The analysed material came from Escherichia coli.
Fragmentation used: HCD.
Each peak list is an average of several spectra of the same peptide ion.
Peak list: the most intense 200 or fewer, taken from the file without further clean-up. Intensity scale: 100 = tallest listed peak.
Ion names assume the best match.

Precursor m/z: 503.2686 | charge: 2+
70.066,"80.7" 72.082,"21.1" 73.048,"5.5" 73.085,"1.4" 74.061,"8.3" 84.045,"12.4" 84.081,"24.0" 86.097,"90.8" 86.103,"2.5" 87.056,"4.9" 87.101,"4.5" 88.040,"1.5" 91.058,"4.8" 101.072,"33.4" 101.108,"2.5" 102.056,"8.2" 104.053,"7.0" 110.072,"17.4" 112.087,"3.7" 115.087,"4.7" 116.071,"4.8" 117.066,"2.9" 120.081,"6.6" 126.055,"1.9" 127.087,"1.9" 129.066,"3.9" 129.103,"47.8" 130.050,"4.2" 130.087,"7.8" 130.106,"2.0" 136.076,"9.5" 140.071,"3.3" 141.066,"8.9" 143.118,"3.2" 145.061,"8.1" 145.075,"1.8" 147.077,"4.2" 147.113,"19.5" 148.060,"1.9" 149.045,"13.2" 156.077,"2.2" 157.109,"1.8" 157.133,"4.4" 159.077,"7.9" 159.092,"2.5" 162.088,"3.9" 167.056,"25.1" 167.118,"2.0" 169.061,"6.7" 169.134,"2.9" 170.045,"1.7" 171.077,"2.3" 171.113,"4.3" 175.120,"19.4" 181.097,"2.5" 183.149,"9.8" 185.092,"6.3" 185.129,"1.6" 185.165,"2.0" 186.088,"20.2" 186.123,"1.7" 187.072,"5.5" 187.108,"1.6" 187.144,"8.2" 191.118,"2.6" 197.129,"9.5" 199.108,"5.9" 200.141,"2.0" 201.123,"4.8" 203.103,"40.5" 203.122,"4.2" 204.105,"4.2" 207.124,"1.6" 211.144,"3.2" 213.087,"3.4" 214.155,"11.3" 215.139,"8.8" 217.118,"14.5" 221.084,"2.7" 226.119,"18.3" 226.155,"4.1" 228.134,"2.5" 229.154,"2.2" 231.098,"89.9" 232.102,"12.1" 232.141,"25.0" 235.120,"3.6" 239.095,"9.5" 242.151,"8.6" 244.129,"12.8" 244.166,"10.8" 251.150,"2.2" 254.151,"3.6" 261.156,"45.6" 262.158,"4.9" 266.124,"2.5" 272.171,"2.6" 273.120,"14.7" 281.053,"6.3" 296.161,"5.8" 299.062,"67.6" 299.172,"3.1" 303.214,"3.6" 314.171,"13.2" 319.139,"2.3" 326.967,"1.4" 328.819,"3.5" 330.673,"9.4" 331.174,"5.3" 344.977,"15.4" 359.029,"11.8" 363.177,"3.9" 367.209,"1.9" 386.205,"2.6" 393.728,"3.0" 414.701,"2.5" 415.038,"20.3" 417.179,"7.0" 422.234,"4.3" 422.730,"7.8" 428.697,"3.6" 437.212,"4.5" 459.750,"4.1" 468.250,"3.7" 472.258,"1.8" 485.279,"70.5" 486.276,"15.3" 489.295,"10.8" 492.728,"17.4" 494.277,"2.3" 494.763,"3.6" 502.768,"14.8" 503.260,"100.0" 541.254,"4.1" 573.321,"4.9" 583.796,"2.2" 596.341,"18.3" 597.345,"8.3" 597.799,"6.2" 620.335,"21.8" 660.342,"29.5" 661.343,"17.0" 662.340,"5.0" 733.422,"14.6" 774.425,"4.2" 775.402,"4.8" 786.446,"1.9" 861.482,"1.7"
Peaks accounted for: 175.120 y_1, 303.214 y_2, 489.295 y_3, 620.335 y_4, 733.422 y_5, 367.209 y_5++, 861.482 y_6, 459.750 y_7++, 145.061 b_2, 273.120 b_3, 386.205 b_4, 157.109 y_1-H2O, 422.730 y_6-NH3++, 117.066 a_2, 84.045 imm. Q-NH3, 84.081 imm. K-NH3, 86.097 imm. L/I, 101.072 imm. Q, 101.108 imm. K, 104.053 imm. M, 112.087 imm. R-NH3, 159.092 imm. W, 87.101 imm. L/I 13C
Ranking:
1. SGQIMWKR - 99%
Monoisotopic mass: 1004.5226 Da; Intensity explained: 18%; Taxon: Escherichia coli